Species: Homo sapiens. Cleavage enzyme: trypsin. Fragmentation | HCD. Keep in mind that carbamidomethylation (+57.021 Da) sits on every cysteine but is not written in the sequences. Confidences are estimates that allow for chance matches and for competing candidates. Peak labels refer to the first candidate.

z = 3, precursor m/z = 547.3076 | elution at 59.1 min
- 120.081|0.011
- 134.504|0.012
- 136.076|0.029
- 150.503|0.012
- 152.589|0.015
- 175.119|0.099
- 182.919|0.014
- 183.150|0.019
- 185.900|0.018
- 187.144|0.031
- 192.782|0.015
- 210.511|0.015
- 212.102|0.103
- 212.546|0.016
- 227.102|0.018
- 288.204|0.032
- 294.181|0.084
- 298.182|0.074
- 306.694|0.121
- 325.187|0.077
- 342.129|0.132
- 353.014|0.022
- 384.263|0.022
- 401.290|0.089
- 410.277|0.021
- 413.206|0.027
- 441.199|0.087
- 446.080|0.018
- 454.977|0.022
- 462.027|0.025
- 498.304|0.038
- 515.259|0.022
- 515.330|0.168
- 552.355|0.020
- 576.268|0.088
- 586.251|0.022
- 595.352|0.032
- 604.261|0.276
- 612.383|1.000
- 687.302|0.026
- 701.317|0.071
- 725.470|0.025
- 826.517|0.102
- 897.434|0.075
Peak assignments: 612.383: y_5 | 604.261: b_5 | 515.330: y_4 | 342.129: int. PED | 306.694: y_5^2 | 212.102: int. PN | 826.517: y_7 | 175.119: y_1 | 401.290: y_3 | 576.268: a_5 | 441.199: int. PEDV | 325.187: int. LPN | 897.434: b_8-H2O | 298.182: y_5-NH3^2 | 701.317: b_6 | 498.304: y_4-NH3 | 288.204: y_2 | 595.352: y_5-NH3 | 136.076: immonium Y | 725.470: y_6 | 384.263: y_3-NH3 | 586.251: b_5-H2O | 227.102: int. PE
Candidates:
1) YPEDVPITLPNLLR, 0.99
PTMs: none; Molecular formula: C76H122N18O22; Calculated mass: 1638.8981 Da; Error: +1.7 ppm; Matched intensity: 86%; Bonds covered: 9 of 13; From protein: Thioredoxin domain-containing protein 11 (TXNDC11, Q6PKC3); Neutral mass: 1638.901 Da; Residues whose order the peaks leave open: Y1-V5